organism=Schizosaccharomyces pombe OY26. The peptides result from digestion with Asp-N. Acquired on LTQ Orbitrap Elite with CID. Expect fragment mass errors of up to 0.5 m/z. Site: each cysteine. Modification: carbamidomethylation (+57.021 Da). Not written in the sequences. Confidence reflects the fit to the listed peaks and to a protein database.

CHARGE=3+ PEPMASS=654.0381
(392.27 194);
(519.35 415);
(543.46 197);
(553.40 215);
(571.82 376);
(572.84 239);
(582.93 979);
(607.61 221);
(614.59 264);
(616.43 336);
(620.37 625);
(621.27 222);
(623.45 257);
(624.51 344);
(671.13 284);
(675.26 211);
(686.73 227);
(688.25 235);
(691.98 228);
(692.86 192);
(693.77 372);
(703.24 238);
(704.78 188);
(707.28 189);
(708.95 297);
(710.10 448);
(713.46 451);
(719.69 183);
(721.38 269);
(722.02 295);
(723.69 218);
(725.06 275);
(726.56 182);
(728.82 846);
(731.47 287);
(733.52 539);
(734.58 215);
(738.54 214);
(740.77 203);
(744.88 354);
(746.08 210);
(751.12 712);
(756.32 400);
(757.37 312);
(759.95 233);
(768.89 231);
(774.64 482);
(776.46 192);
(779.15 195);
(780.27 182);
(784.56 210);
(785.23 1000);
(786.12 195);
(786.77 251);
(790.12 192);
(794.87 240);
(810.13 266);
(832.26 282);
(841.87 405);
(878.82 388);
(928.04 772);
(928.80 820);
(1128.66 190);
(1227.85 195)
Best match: DYIIAVKPDLVITEKGVS (0.99)
PTMs: none | Elemental formula: C90H150N20O28 | Calculated mass: 1959.0928 Da | Error: -0.2 ppm | Bond coverage: 10 of 17 | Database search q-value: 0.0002 | From protein: T-complex protein 1 subunit gamma (cct3, O74341) | Location: 278-295
Fragment matches: 392.27 (b(3)) | 519.35 (y(5)) | 614.59 (b(11)(2+)) | 620.37 (y(6)) | 621.27 (y(6) 13C) | 671.13 (b(12)(2+)) | 675.26 (b(6)) | 721.38 (b(13)(2+)) | 728.82 (y(14)(2+)) | 733.52 (y(7)) | 734.58 (y(7) 13C) | 785.23 (y(15)(2+)) | 841.87 (y(16)(2+)) | 878.82 (b(16)(2+)) | 928.04 (b(17)(2+)) | 1128.66 (b(10)) | 1227.85 (b(11))